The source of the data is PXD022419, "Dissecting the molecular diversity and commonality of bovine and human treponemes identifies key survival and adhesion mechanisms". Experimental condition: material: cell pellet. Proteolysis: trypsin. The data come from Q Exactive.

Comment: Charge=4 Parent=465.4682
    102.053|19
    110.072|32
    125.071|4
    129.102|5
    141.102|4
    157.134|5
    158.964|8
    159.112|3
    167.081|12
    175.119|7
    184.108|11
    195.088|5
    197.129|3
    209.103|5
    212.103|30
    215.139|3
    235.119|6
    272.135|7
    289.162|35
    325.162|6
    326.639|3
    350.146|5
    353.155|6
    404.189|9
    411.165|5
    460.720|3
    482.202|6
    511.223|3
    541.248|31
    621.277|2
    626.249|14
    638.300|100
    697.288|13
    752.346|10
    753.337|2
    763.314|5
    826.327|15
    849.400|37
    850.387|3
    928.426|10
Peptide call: GSAHGTDAELAPNPHDNR
Conf.: confident
Elemental formula: C75H115N27O29
Calculated mass: 1857.8354 Da
Share of listed intensity explained: 85%
Backbone bonds with an ion: 13 of 17
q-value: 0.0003
Source protein: Ig-like domain-containing protein (HMPREF9195_00510, A0AA87TFS6)
Explained peaks:
    102.053|19 [imm. E]
    110.072|32 [imm. H]
    125.071|4 [unassigned]
    129.102|5 [unassigned]
    141.102|4 [unassigned]
    157.134|5 [unassigned]
    158.964|8 [unassigned]
    159.112|3 [unassigned]
    167.081|12 [unassigned]
    175.119|7 [y1+]
    184.108|11 [int PN-CO]
    195.088|5 [int HG]
    197.129|3 [unassigned]
    209.103|5 [int AH]
    212.103|30 [int PN]
    215.139|3 [unassigned]
    235.119|6 [int PH]
    272.135|7 [y2-NH3+]
    289.162|35 [y2+]
    325.162|6 [a4+]
    326.639|3 [unassigned]
    350.146|5 [int PHD]
    353.155|6 [b4+]
    404.189|9 [y3+]
    411.165|5 [int HGTD]
    460.720|3 [y8++]
    482.202|6 [unassigned]
    511.223|3 [b6+]
    541.248|31 [y4+]
    621.277|2 [y5-NH3+]
    626.249|14 [b7+]
    638.300|100 [y5+]
    697.288|13 [b8+]
    752.346|10 [y6+]
    753.337|2 [unassigned]
    763.314|5 [unassigned]
    826.327|15 [b9+]
    849.400|37 [y7+]
    850.387|3 [unassigned]
    928.426|10 [unassigned]